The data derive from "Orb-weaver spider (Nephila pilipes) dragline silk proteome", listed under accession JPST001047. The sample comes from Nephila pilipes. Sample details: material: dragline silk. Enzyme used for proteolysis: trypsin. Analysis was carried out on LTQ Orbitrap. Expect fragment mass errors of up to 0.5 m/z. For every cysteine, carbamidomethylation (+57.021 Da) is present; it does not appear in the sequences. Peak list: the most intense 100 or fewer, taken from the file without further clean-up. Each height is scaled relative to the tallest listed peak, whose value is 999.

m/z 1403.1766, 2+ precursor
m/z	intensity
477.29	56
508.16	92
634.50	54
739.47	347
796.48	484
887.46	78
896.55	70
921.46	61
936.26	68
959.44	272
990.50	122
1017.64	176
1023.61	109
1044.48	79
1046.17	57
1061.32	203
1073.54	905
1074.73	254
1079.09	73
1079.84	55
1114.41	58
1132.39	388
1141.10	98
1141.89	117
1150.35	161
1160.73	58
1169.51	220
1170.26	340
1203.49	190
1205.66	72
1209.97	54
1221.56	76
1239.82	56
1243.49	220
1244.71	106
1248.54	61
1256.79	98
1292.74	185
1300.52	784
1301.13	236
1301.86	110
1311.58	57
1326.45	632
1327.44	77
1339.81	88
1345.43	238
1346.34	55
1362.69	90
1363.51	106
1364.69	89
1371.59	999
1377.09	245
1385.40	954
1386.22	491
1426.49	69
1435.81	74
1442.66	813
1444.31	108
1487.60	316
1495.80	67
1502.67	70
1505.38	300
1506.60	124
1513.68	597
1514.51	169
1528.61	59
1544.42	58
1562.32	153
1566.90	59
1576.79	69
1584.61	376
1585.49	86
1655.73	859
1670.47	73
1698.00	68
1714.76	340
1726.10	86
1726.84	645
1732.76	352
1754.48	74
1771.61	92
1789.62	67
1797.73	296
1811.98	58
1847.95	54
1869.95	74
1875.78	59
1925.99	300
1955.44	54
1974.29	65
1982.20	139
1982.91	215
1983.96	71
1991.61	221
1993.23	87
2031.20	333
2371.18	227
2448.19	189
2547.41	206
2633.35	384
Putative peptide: GPGQQGPGGSGGAAAAAAAAGGLGGYGPGQQGPR (near certain, 99%)
Modified residues: none
Formula: C116H181N41O41
Calculated mass: 2804.3339 Da
Precursor error: +1.7 ppm
Matched intensity: 63%
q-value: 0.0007
Precursor neutral mass: 2804.339 Da
Assignments:
y7: 739.47
y8: 796.48
y9: 959.44
y11: 1073.54
y13: 1243.49
y14: 1300.52
y15: 1371.59
y16: 1442.66
y17: 1513.68
y18: 1584.61
y19: 1655.73
y20: 1726.84
y21: 1797.73
y23: 1925.99
y24: 1982.91
y28++: 1141.10
y32++: 1326.45
b15: 1150.35
b16: 1221.56
b17: 1292.74
b18: 1363.51
b23: 1732.76
b24: 1789.62
y17-H2O: 1495.80
y29-H2O++: 1160.73
y30-H2O: 2448.19
b6-NH3: 508.16
b13-H2O: 990.50
b14-H2O: 1061.32
b15-H2O: 1132.39
b16-H2O: 1203.49
b18-H2O: 1345.43
b20-H2O: 1487.60
b23-H2O: 1714.76
b24-H2O: 1771.61
y12-NH3 or y29++: 1169.51
y11 iso1: 1074.73
b18-H2O iso1: 1346.34
b18 iso1: 1364.69
y17 iso1: 1514.51
y18 iso1: 1585.49
y24 iso1: 1983.96